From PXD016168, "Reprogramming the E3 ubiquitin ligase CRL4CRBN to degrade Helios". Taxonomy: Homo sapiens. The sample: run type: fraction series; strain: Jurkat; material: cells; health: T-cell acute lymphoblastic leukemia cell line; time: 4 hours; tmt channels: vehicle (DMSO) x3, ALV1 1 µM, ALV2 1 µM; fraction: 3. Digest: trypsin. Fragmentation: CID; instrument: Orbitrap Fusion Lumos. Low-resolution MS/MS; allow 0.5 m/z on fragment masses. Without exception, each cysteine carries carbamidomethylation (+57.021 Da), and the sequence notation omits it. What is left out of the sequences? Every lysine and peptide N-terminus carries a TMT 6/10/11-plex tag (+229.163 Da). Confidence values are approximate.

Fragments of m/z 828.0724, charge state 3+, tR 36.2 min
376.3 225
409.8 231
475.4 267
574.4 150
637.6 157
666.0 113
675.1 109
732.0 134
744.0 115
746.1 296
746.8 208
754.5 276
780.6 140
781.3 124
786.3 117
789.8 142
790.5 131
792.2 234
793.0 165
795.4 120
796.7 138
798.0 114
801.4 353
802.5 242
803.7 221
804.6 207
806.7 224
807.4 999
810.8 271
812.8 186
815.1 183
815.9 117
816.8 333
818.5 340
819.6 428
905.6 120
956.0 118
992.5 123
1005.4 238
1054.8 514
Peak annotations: 376.3: y1, 475.4: y2, 574.4: y3, 818.5: y5, 409.8: y5²⁺, 905.6: y6, 992.5: y7, 637.6: b9²⁺, 666.0: b10²⁺, 746.1: b11²⁺, 789.8: b12²⁺, 801.4: y5-NH3, 780.6: b12-H2O²⁺
Matches: {"AMHQAQTM(ox)EGCSSPM(ox)VVK": "45%", "AM(ox)HQAQTMEGCSSPM(ox)VVK": "40%"}
The site of the modification is ambiguous.
Neutral mass: 2481.195 Da